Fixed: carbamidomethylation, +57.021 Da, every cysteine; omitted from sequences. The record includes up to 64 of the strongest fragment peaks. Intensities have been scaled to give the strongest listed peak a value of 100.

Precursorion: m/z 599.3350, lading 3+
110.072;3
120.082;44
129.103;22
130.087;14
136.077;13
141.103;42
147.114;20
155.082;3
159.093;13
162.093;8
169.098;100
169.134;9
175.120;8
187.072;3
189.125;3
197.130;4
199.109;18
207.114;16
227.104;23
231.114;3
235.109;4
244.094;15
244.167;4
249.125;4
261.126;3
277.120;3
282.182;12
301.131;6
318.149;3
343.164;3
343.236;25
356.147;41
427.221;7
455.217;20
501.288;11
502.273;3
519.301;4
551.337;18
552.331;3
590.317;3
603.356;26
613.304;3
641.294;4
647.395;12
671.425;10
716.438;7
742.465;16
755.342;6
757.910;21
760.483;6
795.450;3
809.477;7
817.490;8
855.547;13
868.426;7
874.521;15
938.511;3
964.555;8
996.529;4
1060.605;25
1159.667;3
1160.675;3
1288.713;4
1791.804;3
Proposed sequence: PAIPEEVWNIKQMIK
Confidence in the match: almost certain, 99%
Not ruled out: none
Formula: C83H134N20O22S; Calculated mass: 1794.9702 Da; Precursor mass error: +7.2 ppm; Backbone bonds with an ion: 10 of 14; Source protein: Serine/threonine-protein kinase B-raf (BRAF, P15056); Precursor neutral mass: 1794.983 Da
Assignments:
169.098  b(2)
141.103  a(2)
356.147  PEE internal
1060.605  y(8)
129.103  y(1)-H2O
757.910  y(12) 2+
455.217  PEEV internal
147.114  y(1)
874.521  y(7)
130.087  y(1)-NH3
159.093  W immonium
647.395  y(5)
282.182  b(3)
501.288  y(4)-H2O
760.483  y(6)
755.342  PEEVWN internal
641.294  PEEVW internal
519.301  y(4)
1288.713  y(10)
502.273  y(4)-NH3
1160.675  y(9) 13C
1159.667  y(9)

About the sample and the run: The origin of the sample is Homo sapiens. The method of fragmentation was HCD.